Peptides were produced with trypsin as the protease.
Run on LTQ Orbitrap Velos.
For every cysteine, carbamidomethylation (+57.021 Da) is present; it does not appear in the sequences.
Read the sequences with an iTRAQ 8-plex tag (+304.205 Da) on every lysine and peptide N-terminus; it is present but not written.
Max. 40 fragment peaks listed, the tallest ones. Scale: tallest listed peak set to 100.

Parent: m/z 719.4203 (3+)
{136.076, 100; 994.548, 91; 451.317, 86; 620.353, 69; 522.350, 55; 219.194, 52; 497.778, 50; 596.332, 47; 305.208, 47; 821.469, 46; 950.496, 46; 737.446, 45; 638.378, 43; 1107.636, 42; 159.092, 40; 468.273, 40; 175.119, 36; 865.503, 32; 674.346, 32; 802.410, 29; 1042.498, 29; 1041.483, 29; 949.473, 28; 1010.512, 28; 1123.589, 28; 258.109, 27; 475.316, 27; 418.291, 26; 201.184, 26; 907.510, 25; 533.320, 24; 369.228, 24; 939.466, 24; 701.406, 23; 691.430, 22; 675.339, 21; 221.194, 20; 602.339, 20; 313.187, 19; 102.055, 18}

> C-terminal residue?
Lysine, written K.

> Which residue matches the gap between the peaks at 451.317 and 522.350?
The distance between the peaks is 71.033, which fits the residue mass of alanine (A), 71.037.

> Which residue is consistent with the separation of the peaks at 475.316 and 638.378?
It works out to 163.062, which fits tyrosine (Y) (residue mass 163.063).

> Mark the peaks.
y1 451.32
y2 522.35
y6 821.47
b2 475.32
b3 638.38
b4 737.45
b5 865.50
b6 994.55
b7 1107.64
immonium E 102.06
immonium Y 136.08

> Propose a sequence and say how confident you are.
GIYVQELVEGGNAAK - fairly confident